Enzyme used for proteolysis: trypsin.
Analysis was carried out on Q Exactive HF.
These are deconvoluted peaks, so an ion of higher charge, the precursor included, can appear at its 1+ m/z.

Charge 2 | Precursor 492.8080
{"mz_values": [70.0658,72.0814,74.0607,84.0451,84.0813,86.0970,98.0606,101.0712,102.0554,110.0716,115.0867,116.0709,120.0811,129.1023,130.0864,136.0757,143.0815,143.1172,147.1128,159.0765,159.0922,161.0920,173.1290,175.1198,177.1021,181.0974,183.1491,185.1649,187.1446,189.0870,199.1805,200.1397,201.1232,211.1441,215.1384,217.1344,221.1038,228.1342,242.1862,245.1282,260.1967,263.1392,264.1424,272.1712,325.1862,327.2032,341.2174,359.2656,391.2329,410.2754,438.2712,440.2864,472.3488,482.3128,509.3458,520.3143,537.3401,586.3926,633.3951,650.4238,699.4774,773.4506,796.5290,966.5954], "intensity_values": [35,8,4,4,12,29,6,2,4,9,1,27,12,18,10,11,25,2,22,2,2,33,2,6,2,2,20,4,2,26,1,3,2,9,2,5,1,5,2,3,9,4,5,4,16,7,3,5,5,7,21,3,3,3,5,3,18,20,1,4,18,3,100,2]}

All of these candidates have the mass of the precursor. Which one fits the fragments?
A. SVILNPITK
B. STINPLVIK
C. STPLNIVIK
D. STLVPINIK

Select C (STPLNIVIK). Series b and y, matched ions: 1 for A, 6 for B, 8 for C and 4 for D.

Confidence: 0.99
Marked peaks: {"70.0658": "immonium P", "72.0814": "immonium V", "74.0607": "immonium T", "84.0813": "immonium K-NH3", "86.0970": "immonium L/I", "129.1023": "y1-H2O", "130.0864": "y1-NH3", "147.1128": "y1", "161.0920": "a2", "183.1491": "int. PL-CO", "189.0870": "b2", "200.1397": "int. LN-CO", "211.1441": "int. PL", "228.1342": "int. LN", "242.1862": "y2-H2O", "260.1967": "y2", "325.1862": "int. PLN", "327.2032": "int. NIV", "341.2174": "int. LNI", "359.2656": "y3", "438.2712": "int. PLNI", "440.2864": "y8-H2O++", "472.3488": "y4", "537.3401": "int. PLNIV", "586.3926": "y5", "650.4238": "int. PLNIVI", "699.4774": "y6", "796.5290": "y7"}